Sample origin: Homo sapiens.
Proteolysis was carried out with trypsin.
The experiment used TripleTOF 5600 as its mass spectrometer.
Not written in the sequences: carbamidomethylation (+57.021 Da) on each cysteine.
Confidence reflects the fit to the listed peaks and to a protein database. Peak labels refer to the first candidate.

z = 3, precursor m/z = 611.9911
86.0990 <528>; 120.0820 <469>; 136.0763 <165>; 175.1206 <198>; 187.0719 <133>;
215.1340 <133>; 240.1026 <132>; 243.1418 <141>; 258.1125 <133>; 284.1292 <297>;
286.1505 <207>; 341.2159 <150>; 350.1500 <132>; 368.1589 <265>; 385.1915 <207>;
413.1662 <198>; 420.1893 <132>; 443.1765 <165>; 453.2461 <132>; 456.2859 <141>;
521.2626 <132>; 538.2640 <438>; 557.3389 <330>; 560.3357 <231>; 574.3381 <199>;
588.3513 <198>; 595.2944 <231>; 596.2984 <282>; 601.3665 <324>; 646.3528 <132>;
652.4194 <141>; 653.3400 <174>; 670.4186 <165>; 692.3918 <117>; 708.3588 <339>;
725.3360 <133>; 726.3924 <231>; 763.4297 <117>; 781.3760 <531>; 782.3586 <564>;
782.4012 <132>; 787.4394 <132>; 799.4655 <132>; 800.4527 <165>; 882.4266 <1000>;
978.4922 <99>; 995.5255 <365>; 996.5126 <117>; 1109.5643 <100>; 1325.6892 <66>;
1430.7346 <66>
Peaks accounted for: 175.12 (y1), 538.26 (y4), 781.38 (y6), 882.43 (y7), 995.53 (y8), 187.07 (b2), 258.11 (b3), 726.39 (b9), 420.19 (y3-NH3), 978.49 (y8-NH3), 240.10 (b3-H2O), 368.16 (b5-H2O), 595.29 (b8-H2O), 86.10 (immonium L/I), 120.08 (immonium F)
Sequence: EGAAGLGGLLLTGWTFDR (90%)
Mods: none; Calculated mass: 1832.9421 Da; Error: +5.1 ppm; Explained intensity: 43%; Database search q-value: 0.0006; Taxon: Homo sapiens; Measured neutral mass: 1832.951 Da; Order not fixed by the main ion series: E1-G2, A4-L9, G13-W14, T15-D17